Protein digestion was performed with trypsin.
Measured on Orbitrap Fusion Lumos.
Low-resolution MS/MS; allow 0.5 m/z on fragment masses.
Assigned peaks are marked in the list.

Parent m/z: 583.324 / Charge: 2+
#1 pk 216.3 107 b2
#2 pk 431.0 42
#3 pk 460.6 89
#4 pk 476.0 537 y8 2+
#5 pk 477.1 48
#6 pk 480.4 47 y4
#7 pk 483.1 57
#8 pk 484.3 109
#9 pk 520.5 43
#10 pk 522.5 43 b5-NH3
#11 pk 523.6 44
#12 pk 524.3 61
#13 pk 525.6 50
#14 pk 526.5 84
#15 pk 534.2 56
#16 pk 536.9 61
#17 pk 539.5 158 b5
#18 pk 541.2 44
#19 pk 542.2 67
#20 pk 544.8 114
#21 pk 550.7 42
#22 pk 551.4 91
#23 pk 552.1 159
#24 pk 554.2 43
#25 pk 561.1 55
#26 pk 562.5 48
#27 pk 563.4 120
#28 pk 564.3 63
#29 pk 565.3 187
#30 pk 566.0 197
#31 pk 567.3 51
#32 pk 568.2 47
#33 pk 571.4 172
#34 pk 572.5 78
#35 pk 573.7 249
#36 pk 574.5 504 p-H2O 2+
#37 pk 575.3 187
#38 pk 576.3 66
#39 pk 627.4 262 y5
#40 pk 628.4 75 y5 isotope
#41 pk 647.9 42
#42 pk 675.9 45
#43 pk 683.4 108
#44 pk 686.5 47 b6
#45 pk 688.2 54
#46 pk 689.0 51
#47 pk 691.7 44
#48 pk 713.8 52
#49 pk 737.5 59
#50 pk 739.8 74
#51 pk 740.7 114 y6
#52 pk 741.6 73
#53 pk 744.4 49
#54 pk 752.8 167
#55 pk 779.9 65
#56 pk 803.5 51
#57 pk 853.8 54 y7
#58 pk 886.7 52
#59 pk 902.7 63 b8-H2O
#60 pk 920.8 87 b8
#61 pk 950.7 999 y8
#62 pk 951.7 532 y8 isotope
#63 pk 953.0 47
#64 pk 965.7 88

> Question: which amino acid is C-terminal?
Arginine (R)

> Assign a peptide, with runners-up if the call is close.
* SKPLIFSM[Oxidation]AR (prob. 99%)

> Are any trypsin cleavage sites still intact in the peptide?
Count: 0.

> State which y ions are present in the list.
y4, y5, y6, y7 and y8.

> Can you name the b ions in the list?
b2, b5, b6 and b8.